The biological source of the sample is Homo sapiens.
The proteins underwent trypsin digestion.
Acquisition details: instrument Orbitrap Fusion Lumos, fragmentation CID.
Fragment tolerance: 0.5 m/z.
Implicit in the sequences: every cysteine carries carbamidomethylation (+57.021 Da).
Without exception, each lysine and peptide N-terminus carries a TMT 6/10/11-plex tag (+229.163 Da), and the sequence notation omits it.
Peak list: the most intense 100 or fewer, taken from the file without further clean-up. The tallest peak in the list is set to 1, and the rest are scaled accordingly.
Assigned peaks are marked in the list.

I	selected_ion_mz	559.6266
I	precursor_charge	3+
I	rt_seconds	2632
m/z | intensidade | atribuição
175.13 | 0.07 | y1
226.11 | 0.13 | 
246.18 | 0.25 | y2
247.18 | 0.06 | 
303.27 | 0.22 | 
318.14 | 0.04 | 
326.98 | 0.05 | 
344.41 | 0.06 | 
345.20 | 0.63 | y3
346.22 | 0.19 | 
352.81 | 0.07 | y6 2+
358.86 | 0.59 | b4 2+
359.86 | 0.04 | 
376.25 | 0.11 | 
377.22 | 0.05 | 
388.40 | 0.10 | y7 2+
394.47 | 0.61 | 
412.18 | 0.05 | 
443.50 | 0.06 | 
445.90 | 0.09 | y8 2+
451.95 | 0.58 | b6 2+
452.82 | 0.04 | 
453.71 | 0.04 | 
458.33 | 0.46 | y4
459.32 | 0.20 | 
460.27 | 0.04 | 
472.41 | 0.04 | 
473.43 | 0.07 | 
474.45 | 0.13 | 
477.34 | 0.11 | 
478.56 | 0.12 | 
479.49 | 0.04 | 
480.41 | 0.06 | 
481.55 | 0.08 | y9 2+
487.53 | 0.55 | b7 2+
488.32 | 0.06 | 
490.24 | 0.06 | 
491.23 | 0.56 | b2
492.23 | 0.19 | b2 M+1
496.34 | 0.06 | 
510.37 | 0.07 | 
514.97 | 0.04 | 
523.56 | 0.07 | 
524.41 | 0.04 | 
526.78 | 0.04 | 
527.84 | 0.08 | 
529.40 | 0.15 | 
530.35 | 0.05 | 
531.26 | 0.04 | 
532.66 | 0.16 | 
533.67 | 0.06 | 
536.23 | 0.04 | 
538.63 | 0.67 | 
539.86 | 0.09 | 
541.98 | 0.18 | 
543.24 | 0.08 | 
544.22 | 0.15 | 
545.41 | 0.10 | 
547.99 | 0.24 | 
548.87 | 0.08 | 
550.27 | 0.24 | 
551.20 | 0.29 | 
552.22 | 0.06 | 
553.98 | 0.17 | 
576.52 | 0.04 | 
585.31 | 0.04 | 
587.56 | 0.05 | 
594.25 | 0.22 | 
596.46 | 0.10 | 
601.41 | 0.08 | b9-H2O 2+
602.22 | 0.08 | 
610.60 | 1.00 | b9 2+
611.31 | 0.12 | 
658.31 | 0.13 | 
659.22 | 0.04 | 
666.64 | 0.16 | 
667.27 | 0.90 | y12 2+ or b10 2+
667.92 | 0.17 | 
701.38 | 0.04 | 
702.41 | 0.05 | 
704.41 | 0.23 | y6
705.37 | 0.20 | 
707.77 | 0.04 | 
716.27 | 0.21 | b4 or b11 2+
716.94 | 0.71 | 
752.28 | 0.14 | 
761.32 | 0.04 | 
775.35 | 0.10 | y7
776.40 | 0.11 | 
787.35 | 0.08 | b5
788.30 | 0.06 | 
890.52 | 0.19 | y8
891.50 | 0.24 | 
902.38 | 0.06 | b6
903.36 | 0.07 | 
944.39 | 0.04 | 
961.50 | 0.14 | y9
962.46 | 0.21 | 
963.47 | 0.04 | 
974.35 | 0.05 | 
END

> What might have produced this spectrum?
NM[Oxidation]PQADAM[Oxidation]VLVAR - confident, 99%